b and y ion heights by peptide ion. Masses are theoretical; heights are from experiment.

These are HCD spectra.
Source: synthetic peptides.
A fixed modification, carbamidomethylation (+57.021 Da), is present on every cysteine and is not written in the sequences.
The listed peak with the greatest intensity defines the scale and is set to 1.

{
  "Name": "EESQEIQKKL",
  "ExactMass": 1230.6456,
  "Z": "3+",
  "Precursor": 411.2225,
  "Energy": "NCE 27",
  "moz": [132.102,258.679,259.092,260.197,315.221,379.742,388.292,443.771,487.287,516.350,550.783,551.809,629.434,758.477],
  "ab": [0.03,0.01,0.02,0.07,0.08,0.18,0.06,0.12,1.00,0.08,0.04,0.07,0.06,0.10],
  "annotation": ["y1","y4++","b2","y2","y5++","y6++","y3","y7++","y8++","y4","b9++","y9++","y5","y6"]
}

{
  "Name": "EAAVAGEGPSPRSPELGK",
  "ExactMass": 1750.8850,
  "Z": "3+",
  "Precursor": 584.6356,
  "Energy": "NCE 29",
  "moz": [147.113,201.087,204.134,272.124,317.218,371.193,534.296,562.807,627.328,655.839,691.357,740.891,776.410,883.500,1124.606],
  "ab": [0.02,0.07,0.05,0.09,0.05,0.02,0.03,0.17,0.05,0.56,1.00,0.19,0.16,0.02,0.01],
  "annotation": ["y1","b2","y2","b3","y3","b4","y10++","y11++","y12++","y13++","y14++","y15++","y16++","y8","y11"]
}

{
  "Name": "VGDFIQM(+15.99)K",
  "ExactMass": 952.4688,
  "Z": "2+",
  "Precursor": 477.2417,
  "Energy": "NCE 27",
  "moz": [147.113,157.097,272.124,294.148,341.683,399.197,419.193,422.207,427.707,532.277,535.291,660.335,682.359,797.386,807.371,854.408],
  "ab": [0.05,0.28,0.28,0.15,0.04,0.04,0.07,0.18,0.04,0.03,0.29,0.01,0.25,0.39,0.01,1.00],
  "annotation": ["y1","b2","b3","y2","y5++","y6++","b4","y3","y7++","b5","y4","b6","y5","y6","b7","y7"]
}

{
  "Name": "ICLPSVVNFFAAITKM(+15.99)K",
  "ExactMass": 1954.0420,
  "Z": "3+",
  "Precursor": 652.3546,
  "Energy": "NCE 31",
  "moz": [147.113,274.122,294.148,354.210,387.206,389.728,422.243,523.291,536.797,593.818,636.375,670.359,692.886,707.412,736.403,769.428,778.449,784.929,841.471,883.471,921.486,925.518,1030.539,1072.586,1186.629,1285.697,1384.766,1471.798,1568.850],
  "ab": [0.04,0.95,0.12,0.02,0.12,0.02,0.07,0.15,0.02,0.03,0.07,0.06,0.06,0.13,0.10,0.02,0.20,1.00,0.32,0.04,0.05,0.17,0.02,0.10,0.19,0.12,0.02,0.03,0.04],
  "annotation": ["y1","b2","y2","y6++","b3","y7++","y3","y4","y9++","y10++","y5","b6","y12++","y6","y13++","b7","y7","y14++","y15++","b8","y16++","y8","b9","y9","y10","y11","y12","y13","y14"]
}

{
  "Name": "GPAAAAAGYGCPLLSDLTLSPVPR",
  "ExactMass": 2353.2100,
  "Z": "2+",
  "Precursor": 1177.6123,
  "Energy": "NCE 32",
  "moz": [155.081,175.119,226.119,272.172,297.156,368.193,371.240,439.230,468.293,510.267,555.325,567.289,668.409,704.414,730.352,769.457,787.373,882.541,947.404,997.568,1084.600,1157.541,1197.684,1270.625,1310.768,1407.821,1567.851,1624.873,1787.936,1844.958,1915.995,1987.032],
  "ab": [0.10,0.04,0.37,0.28,0.47,0.58,0.02,0.64,0.40,0.31,0.49,0.18,0.13,0.03,0.15,0.16,0.06,0.44,0.09,0.14,0.41,0.03,0.18,0.02,0.06,1.00,0.20,0.63,0.18,0.48,0.27,0.12],
  "annotation": ["b2","y1","b3","y2","b4","b5","y3","b6","y4","b7","y5","b8","y6","y13++","b9","y7","b10","y8","b11","y9","y10","b13","y11","b14","y12","y13","y14","y15","y16","y17","y18","y19"]
}

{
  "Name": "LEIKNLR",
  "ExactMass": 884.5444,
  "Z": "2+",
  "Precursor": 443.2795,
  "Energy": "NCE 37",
  "moz": [175.119,243.134,265.674,288.203,322.216,356.224,402.246,530.341,643.425,772.468],
  "ab": [0.37,0.44,0.09,0.14,0.10,0.10,0.54,1.00,0.88,0.44],
  "annotation": ["y1","b2","y4++","y2","y5++","b6++","y3","y4","y5","y6"]
}

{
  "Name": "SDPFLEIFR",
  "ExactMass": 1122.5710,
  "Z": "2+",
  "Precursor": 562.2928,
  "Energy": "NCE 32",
  "moz": [175.119,203.066,300.119,322.187,412.737,435.271,447.187,461.263,560.271,564.314,677.398,824.466,921.519],
  "ab": [0.07,0.12,0.05,0.07,0.01,0.17,0.03,0.84,0.02,0.47,1.00,0.65,0.44],
  "annotation": ["y1","b2","b3","y2","y6++","y3","b4","y7++","b5","y4","y5","y6","y7"]
}